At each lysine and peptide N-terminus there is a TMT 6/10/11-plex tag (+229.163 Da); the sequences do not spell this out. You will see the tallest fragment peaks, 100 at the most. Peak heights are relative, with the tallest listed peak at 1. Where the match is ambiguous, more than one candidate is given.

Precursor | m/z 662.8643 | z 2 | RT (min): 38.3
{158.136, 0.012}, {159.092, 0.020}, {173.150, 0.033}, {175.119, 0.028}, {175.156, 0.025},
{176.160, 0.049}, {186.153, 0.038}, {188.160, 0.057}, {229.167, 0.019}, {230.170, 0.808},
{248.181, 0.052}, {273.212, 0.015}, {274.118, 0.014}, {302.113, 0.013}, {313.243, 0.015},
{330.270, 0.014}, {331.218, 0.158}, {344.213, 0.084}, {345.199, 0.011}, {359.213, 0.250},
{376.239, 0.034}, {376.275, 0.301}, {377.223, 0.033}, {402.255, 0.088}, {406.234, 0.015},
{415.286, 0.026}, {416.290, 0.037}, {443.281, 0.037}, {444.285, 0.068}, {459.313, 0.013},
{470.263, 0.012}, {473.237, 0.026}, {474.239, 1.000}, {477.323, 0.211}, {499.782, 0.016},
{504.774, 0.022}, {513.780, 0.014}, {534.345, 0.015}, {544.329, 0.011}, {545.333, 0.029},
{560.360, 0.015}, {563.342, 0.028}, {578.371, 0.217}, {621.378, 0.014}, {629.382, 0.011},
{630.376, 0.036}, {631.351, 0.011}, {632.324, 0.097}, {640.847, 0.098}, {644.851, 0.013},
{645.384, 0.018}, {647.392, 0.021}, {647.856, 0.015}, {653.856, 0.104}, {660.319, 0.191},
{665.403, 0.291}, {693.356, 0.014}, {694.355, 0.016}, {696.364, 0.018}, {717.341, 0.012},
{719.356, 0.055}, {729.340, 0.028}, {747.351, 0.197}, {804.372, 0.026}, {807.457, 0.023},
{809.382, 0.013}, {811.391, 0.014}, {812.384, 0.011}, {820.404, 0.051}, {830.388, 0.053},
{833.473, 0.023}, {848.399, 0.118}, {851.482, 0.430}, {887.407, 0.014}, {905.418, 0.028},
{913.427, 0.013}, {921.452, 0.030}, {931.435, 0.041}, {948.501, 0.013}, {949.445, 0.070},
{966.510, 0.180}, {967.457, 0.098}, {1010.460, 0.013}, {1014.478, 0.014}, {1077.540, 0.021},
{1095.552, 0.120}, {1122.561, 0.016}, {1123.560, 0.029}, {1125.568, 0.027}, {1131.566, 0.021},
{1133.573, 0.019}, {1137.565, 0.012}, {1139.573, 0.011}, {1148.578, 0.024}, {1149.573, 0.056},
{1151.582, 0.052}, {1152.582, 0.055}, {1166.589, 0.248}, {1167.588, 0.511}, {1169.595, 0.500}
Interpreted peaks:
ion	m/z
b2	474.239
intact tag	230.170
y5	851.482
y1	376.275
y4	665.403
b1	359.213
y3	578.371
y2	477.323
b4	747.351
b3	660.319
y6	966.510
a1	331.218
b5	848.399
parent-H2O++	653.856
a3	632.324
b6	949.445
a4	719.356
b5-H2O	830.388
a5	820.404
b6-H2O	931.435
a6	921.452
b4-H2O	729.340
y5-H2O	833.473
y4-H2O	647.392
Imm-W	159.092
y3-H2O	560.360
internal WS	274.118
y2-H2O	459.313
internal DW	302.113
y6-H2O	948.501
Assignment: EDWSTTK 0.99
Mods: only the fixed ones; Elemental formula: C53[13C]8H95N11[15N]2O19; Calculated monoisotopic mass: 1323.7076 Da; Precursor error: +4.8 ppm; Matched intensity: 61%; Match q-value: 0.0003; Order not shown by the fragments: none

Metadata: The sample under study is from Drosophila melanogaster. Experimental condition: run type: fraction series; strain: w1118; material: thorax (skeletal muscle), male; mixed conditions: age 1 week and 8 weeks; fraction: 10. The proteins had been digested by trypsin. The spectra come from Orbitrap Fusion, and fragmentation was by HCD.